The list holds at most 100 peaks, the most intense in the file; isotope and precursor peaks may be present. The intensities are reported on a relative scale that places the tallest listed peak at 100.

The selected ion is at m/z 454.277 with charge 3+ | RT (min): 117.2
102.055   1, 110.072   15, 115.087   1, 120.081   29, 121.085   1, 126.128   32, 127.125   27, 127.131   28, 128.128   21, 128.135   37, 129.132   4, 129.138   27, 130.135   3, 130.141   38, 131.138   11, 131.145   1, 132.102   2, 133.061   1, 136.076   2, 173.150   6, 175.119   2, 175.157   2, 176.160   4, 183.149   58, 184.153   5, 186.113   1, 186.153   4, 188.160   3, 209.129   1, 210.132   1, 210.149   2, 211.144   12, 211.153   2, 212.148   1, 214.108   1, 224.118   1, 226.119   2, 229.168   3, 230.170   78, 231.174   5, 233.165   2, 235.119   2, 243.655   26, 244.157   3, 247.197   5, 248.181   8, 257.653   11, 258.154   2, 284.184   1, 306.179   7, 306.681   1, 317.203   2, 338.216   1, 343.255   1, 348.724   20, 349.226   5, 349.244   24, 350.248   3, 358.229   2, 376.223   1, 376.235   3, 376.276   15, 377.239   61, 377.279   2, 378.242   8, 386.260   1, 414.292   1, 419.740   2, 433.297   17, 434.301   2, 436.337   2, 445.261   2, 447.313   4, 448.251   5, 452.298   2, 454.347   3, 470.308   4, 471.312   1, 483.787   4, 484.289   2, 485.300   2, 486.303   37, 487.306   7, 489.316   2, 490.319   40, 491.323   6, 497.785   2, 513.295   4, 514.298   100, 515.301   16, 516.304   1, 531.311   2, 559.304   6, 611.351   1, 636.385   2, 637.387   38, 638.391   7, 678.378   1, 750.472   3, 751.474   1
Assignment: (+229.16)-FHPLFGGK(+229.16)
Confidence: confident
Other contenders: none in contention
Mods: a TMT 6/10/11-plex tag on the N-terminus and a TMT 6/10/11-plex tag on K8
Molecular formula: C61[13C]8H103N13[15N]2O13
Calculated monoisotopic mass: 1359.8069 Da
Share of listed intensity explained: 83%
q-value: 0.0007
Observed mass: 1359.809 Da
Peaks accounted for:
- 376.28: y1
- 433.30: y2
- 490.32: y3
- 637.39: y4
- 750.47: y5
- 377.24: b1
- 514.30: b2
- 257.65: b2++
- 611.35: b3
- 306.18: b3++
- 349.24: a1
- 486.30: a2
- 183.15: internal PL-CO
- 211.14: internal PL
- 235.12: internal HP
- 110.07: immonium H
- 120.08: immonium F
- 230.17: tag ion
- 126.13: tag reporter
- 127.13: tag reporter
- 127.13: tag reporter
- 128.13: tag reporter
- 128.14: tag reporter
- 129.13: tag reporter
- 129.14: tag reporter
- 130.14: tag reporter
- 130.14: tag reporter
- 131.14: tag reporter
- 131.15: tag reporter
- 121.09: immonium F isotope
- 184.15: internal PL-CO isotope
- 212.15: internal PL isotope
- 231.17: tag ion isotope
- 258.15: b2++ isotope
- 306.68: b3++ isotope
- 350.25: a1 isotope
- 377.28: y1 isotope
- 378.24: b1 isotope
- 434.30: y2 isotope
- 487.31: a2 isotope
- 491.32: y3 isotope
- 515.30: b2 isotope
- 516.30: b2 2nd isotope
- 638.39: y4 isotope
- 751.47: y5 isotope

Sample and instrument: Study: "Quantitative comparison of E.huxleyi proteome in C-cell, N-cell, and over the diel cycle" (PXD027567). Sample organism: Emiliania huxleyi. Enzyme used for proteolysis: trypsin. Recorded with HCD fragmentation (instrument: Q Exactive HF).